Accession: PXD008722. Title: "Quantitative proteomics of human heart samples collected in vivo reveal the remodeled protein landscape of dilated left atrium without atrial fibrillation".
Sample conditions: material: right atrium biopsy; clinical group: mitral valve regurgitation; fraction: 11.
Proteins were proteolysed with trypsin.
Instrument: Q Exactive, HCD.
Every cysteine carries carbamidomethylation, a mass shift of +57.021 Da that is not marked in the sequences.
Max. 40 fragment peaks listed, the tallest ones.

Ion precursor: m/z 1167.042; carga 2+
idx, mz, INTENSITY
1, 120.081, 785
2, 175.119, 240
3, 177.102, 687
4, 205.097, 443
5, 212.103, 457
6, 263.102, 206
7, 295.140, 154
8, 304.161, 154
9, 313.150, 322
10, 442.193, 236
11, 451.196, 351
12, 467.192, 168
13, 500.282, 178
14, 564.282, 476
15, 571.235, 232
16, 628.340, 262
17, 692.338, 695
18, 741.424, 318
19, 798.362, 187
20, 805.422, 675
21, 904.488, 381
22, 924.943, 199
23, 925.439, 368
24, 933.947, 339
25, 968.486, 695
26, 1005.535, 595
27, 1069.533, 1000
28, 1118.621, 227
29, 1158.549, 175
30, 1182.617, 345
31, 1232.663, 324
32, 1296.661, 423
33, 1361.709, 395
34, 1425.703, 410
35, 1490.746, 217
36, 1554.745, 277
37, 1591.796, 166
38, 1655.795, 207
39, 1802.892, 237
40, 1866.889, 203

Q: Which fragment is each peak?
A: 175.119 (y(1)); 304.161 (y(2)); 451.196 (y(3)); 564.282 (y(4)); 692.338 (y(5)); 805.422 (y(6)); 968.486 (y(7)); 1069.533 (y(8)); 1182.617 (y(9)); 1296.661 (y(10)); 1425.703 (y(11)); 1554.745 (y(12)); 1655.795 (y(13)); 1866.889 (y(15)); 933.947 (y(15)++); 205.097 (b(2)); 467.192 (b(4)); 500.282 (y(4)-CH4SO); 628.340 (y(5)-CH4SO); 741.424 (y(6)-CH4SO); 904.488 (y(7)-CH4SO); 1005.535 (y(8)-CH4SO); 1118.621 (y(9)-CH4SO); 1232.663 (y(10)-CH4SO); 1361.709 (y(11)-CH4SO); 1490.746 (y(12)-CH4SO); 1591.796 (y(13)-CH4SO); 1802.892 (y(15)-CH4SO); 924.943 (y(15)-H2O++); 925.439 (y(15)-NH3++); 177.102 (a(2)); 212.103 (internal PN); 263.102 (internal FD); 295.140 (internal PNT-H2O); 313.150 (internal PNT); 442.193 (internal PNTE); 571.235 (internal PNTEE); 120.081 (imm(F))

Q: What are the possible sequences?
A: GFFDPNTEENLTYLQLM(+15.99)ER
P(correct): 99%